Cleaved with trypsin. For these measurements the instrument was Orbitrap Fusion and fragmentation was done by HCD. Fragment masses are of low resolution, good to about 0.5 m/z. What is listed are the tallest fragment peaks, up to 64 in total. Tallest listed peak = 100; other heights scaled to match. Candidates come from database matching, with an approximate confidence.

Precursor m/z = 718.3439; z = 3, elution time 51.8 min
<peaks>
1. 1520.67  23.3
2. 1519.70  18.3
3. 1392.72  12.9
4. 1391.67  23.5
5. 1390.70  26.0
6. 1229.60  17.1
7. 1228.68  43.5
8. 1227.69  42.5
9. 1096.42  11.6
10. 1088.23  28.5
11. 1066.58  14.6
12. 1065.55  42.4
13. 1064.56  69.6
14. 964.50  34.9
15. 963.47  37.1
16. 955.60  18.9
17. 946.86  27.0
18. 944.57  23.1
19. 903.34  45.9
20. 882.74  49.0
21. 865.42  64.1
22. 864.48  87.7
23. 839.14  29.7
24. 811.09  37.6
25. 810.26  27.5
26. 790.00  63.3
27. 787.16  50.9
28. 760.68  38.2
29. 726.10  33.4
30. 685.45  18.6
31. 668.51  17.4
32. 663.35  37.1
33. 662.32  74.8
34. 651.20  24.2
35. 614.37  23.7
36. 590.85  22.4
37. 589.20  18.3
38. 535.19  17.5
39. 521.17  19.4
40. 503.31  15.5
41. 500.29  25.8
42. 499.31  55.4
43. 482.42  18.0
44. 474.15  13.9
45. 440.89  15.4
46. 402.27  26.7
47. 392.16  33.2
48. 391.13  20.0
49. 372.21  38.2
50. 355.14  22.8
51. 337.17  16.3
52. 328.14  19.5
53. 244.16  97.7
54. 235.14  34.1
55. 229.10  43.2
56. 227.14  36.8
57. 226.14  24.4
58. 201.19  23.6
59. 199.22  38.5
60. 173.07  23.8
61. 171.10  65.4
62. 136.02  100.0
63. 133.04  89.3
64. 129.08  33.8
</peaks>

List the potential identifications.
1. DQQYVEYYTVSDYPVRK, probability 99%

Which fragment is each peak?
136.02: imm(Y)
244.16: b2
864.48: y7
662.32: y5
1064.56: y9
499.31: y4
1227.69: y10
1065.55: y9 isotope
760.68: y12++
372.21: b3
663.35: y5 isotope
963.47: y8
129.08: y1-H2O
810.26: y13++
402.27: y3
1390.70: y11
226.14: b2-H2O
614.37: y10++
1391.67: y11 isotope
355.14: b3-NH3
955.60: y15++
1519.70: y12
482.42: y8++
535.19: b4

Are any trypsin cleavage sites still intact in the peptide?
1 missed: after R16.